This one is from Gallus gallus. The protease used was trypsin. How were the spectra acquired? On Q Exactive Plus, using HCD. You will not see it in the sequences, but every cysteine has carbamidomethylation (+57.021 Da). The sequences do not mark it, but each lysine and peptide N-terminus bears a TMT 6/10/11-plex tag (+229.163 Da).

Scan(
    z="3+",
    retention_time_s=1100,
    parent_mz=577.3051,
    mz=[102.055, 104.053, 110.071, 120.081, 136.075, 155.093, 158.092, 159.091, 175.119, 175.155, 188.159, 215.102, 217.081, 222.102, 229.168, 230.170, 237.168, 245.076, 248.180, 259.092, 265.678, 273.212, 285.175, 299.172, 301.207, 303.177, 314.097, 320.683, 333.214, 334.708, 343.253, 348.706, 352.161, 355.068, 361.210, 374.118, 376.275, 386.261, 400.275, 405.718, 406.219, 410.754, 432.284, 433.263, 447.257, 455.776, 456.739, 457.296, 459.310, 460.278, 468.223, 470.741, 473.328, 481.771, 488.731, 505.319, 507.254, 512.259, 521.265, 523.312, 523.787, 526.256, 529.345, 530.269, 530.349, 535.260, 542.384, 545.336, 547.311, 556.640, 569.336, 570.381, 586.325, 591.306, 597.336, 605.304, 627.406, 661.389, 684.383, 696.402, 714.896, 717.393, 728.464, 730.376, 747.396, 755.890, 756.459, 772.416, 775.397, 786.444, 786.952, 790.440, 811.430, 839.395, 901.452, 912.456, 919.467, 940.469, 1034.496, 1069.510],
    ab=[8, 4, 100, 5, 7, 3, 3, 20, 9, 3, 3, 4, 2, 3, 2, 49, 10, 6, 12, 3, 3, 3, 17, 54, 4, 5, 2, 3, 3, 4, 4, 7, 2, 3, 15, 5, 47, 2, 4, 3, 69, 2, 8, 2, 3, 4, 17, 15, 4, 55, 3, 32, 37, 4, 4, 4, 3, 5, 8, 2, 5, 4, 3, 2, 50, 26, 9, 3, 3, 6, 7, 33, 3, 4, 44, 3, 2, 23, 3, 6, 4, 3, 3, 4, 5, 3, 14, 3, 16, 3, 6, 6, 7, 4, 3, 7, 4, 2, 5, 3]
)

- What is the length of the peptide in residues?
  It has 11 residues.

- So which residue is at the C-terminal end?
  Lysine [K].

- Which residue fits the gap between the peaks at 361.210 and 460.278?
  A gap of 99.068 fits valine (V), residue mass 99.068.

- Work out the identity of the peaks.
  [(110.071, "imm. H"), (406.219, "b5 2+"), (460.278, "b2"), (299.172, "b3 2+"), (530.349, "y3"), (230.170, "cleaved tag"), (376.275, "y1"), (597.336, "b3"), (473.328, "y2"), (470.741, "b6 2+"), (535.260, "b7 2+"), (661.389, "y4"), (361.210, "b1"), (237.168, "y2 2+"), (432.284, "a2"), (102.055, "imm. E"), (811.430, "b5"), (348.706, "b4 2+"), (569.336, "a3"), (696.402, "b4"), (245.076, "int DE"), (1034.496, "y7"), (374.118, "int DEE"), (919.467, "y6"), (526.256, "b7-H2O 2+"), (104.053, "imm. M"), (215.102, "int VD"), (772.416, "y5-H2O"), (333.214, "a1"), (259.092, "int EE"), (265.678, "y3 2+"), (1069.510, "b7"), (217.081, "int DE-CO"), (940.469, "b6"), (352.161, "int HVD")]

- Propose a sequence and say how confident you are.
  - MVHVDEEMGPK	0.99